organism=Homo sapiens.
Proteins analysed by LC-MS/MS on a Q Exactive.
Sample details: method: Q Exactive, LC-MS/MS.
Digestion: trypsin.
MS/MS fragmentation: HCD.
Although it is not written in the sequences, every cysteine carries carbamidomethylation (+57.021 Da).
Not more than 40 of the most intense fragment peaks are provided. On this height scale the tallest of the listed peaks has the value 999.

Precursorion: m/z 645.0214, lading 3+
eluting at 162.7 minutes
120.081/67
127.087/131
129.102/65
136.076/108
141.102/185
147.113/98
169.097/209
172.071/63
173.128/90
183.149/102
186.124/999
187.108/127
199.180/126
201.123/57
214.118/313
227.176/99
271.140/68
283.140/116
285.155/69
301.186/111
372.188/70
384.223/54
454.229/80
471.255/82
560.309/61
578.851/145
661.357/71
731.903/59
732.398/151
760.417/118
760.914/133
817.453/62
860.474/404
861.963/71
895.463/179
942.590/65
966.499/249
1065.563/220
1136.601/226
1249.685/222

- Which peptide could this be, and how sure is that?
  1) NVSLGNVLAVAYATQREK, probability 99%

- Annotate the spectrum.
  186.124  a2
860.474  y16 2+
214.118  b2
966.499  y8
1136.601  y10
1249.685  y11
1065.563  y9
169.097  int(VS-H2O)
895.463  y7
732.398  y6
760.914  y14 2+ isotope
187.108  int(VS)
760.417  y14 2+
283.140  b3-H2O
136.076  imm Y
147.113  y1
173.128  int(SL-CO)
471.255  b5
454.229  b5-NH3
661.357  y5
372.188  int(SLGN)
285.155  int(LGN)
271.140  int(GNV)
129.102  y1-H2O
172.071  int(GN)
560.309  y4
731.903  y13 2+
201.123  int(SL)
384.223  int(LGNV)

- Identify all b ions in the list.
  b2 and b5.

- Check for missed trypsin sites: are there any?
  1 (after R16).

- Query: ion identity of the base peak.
  The peak at m/z 186.124 belongs to a2, i.e. the first 2 residues (NV), charge 1+, minus CO.

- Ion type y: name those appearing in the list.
  y1, y4, y5, y6, y7, y8, y9, y10, y11, y13, y14 and y16.